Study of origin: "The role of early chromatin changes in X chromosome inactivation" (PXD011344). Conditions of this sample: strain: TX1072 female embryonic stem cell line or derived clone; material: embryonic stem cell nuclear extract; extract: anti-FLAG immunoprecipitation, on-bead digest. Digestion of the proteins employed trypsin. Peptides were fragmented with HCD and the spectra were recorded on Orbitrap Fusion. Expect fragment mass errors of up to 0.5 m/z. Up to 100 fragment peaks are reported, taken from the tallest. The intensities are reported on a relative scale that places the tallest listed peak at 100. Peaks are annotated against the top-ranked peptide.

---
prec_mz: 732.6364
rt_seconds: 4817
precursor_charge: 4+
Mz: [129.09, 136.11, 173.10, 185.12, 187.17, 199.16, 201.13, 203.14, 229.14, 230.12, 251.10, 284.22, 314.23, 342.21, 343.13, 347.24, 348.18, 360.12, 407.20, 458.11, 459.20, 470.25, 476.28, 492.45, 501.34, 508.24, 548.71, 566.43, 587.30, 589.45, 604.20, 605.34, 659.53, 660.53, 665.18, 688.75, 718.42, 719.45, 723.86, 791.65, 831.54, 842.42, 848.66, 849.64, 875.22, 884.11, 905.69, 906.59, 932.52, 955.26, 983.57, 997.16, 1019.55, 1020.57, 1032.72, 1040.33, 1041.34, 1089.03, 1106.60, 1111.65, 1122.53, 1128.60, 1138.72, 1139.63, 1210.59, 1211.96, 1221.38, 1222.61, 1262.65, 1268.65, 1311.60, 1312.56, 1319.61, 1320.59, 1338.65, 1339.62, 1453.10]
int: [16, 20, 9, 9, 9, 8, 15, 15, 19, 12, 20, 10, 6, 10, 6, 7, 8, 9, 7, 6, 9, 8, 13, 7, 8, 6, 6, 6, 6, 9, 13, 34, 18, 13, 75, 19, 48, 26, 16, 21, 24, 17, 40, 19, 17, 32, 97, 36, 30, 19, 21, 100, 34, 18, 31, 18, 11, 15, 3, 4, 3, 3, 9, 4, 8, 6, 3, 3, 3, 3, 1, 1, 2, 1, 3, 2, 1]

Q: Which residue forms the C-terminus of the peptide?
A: Lysine, i.e. K.

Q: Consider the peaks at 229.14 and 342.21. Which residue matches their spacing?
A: The gap is 113.07, which matches leucine or isoleucine (L/I), residue mass 113.08.

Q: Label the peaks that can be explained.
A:
347.24	y3 +AEK
476.28	y4 +E
605.34	y5 +E
718.42	y6 +L
831.54	y7 +L
932.52	y8 +T
1019.55	y9 +S
229.14	b2 +VE
342.21	b3 +L
983.57	b9
492.45	b9²⁺
1338.65	b12 +LQN
848.66	b15²⁺ +ELD
905.69	b16²⁺ +N
955.26	b17²⁺ +V
129.09	y1-H2O
459.20	y4-NH3
587.30	y5-H2O
201.13	a2
314.23	a3
719.45	y6 iso1
1020.57	y9 iso1
1339.62	b12 iso1

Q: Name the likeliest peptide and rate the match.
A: VELAEKANKLQNELDNVSTLLEEAEK
Reliability: near certain, 99%

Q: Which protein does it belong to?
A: Myosin-10 (Myh10, Q61879), residues 1276 to 1301.